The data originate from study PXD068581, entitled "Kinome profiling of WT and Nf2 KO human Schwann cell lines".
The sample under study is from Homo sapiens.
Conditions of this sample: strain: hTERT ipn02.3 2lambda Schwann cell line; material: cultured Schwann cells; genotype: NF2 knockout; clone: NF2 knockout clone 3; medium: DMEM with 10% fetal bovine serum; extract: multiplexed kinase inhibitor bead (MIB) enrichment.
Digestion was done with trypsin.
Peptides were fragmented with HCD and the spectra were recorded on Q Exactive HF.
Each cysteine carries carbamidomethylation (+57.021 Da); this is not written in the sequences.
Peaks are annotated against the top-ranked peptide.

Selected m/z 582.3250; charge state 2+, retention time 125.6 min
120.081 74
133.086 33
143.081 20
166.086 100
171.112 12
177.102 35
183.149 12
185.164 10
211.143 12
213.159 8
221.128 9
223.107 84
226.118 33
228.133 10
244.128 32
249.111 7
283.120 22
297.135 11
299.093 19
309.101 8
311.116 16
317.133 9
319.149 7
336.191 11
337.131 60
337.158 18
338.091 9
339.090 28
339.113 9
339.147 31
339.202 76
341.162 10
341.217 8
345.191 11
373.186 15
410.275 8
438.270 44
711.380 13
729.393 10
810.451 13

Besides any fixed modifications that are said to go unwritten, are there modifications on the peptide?
No.

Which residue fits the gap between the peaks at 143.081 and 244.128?
The match is threonine (T): gap 101.047, residue mass 101.048.

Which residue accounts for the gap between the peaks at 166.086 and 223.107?
Observed 57.021, residue mass 57.021, matched to glycine (G).

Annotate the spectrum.
166.086 (y1 +F), 223.107 (y2 +G), 336.191 (y3 +L), 143.081 (b2 +AA), 244.128 (b3 +T), 729.393 (b7), 226.118 (b3-18), 373.186 (b4-18), 711.380 (b7-18), 810.451 (b8-18), 171.112 (int LG), 183.149 (int PL-28), 185.164 (int VL-28), 211.143 (int PL), 213.159 (int VL), 228.133 (int QV), 339.202 (int PLQ), 341.217 (int LQV), 438.270 (int PLQV), 120.081 (Imm-F)

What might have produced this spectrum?
AATFPLQVLGF, 99%

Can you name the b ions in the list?
b2, b3 and b7.